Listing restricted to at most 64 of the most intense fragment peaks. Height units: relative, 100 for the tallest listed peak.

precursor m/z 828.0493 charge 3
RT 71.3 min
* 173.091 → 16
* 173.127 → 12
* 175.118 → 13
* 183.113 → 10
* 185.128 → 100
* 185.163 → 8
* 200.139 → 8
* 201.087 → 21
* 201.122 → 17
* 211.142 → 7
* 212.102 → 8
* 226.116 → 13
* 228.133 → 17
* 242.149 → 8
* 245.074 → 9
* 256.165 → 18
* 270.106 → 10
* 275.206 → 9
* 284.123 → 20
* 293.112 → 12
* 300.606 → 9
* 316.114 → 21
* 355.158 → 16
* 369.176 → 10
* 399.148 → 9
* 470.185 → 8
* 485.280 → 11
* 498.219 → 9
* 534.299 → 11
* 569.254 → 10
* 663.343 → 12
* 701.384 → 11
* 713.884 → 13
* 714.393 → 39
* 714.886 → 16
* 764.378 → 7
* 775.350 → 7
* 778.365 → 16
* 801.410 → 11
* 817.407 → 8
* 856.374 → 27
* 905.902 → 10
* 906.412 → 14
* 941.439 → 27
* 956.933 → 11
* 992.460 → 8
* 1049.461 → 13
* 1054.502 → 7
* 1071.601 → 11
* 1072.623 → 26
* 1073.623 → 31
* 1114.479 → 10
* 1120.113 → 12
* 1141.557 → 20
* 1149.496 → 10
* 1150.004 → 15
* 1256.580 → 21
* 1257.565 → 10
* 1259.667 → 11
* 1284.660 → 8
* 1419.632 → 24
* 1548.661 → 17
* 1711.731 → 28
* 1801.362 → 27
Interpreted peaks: 275.206 y2; 534.299 y4; 663.343 y5; 778.365 y6; 941.439 y7; 1054.502 y8; 1141.557 y9; 1256.580 y10; 1419.632 y11; 1548.661 y12; 1711.731 y13; 856.374 y13++; 905.902 y14++; 1049.461 y17++; 1149.496 y19++; 185.128 b2; 256.165 b3; 1150.004 y19++ 13C
Best match: ALAEDATVYEYDSIYDEMQKK 99%
Mods: none
Molecular formula: C109H164N24O40S
Precursor error: +0.1 ppm
Bond coverage: 15 of 20
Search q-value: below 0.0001
From protein: Nuclear speckle splicing regulatory protein 1 (NSRP1, Q9H0G5)
Protein's organism: Homo sapiens

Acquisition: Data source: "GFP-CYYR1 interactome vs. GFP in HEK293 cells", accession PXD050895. Sample from Homo sapiens. The sample: strain: HEK293; material: cell lysate; extract: GFP-Trap affinity pull-down. Cleaved with trypsin. Measured on Q Exactive HF-X (HCD).